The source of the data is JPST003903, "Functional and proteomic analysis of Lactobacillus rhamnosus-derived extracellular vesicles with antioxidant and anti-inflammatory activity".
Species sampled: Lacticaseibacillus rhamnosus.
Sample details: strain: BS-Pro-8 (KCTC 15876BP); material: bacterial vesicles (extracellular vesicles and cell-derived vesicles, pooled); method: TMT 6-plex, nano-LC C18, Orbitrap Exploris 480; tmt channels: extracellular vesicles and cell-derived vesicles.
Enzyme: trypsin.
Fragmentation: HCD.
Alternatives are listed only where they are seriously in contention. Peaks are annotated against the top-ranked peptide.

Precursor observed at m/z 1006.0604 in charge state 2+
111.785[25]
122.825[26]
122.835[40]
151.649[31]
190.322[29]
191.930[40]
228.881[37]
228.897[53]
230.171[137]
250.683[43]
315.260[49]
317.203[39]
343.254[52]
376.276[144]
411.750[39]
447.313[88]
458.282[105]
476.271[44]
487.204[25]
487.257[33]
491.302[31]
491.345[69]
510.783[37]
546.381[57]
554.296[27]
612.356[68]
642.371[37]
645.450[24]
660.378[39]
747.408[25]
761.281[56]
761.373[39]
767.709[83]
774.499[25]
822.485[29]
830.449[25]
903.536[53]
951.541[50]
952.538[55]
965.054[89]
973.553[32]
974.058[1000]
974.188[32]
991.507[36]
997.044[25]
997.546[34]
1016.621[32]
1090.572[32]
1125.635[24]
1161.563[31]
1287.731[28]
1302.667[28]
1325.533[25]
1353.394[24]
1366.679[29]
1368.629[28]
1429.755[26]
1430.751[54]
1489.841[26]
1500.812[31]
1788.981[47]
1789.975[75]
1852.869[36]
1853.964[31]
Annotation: 376.276 -> y1 +K[+229.1629] | 447.313 -> y2 +A | 546.381 -> y3 +V | 645.450 -> y4 +V | 774.499 -> y5 +E | 903.536 -> y6 +E | 1016.621 -> y7 +I | 343.254 -> b1 +[+229.1629]-I | 458.282 -> b2 +D | 660.378 -> b4 +TT | 747.408 -> b5 +S | 1287.731 -> y10-CH4SO | 1489.841 -> y12-CH4SO | 642.371 -> b4-H2O | 830.449 -> b6-CH4SO | 1090.572 -> b8-H2O | 1302.667 -> b10-CH4SO | 315.260 -> a1 | 974.058 -> parent-CH4SO(2+) | 997.044 -> parent-H2O(2+) | 997.546 -> parent-NH3(2+) | 230.171 -> whole tag
Best match: [+229.1629]-IDTTSM[+15.9949]TIEEVVAK[+229.1629]
Match confidence: 99%
Elemental formula: C81[13C]8H153N17[15N]2O30S
Error: +5.1 ppm
Cleavages seen: 11 of 13
Measured neutral mass: 2010.106 Da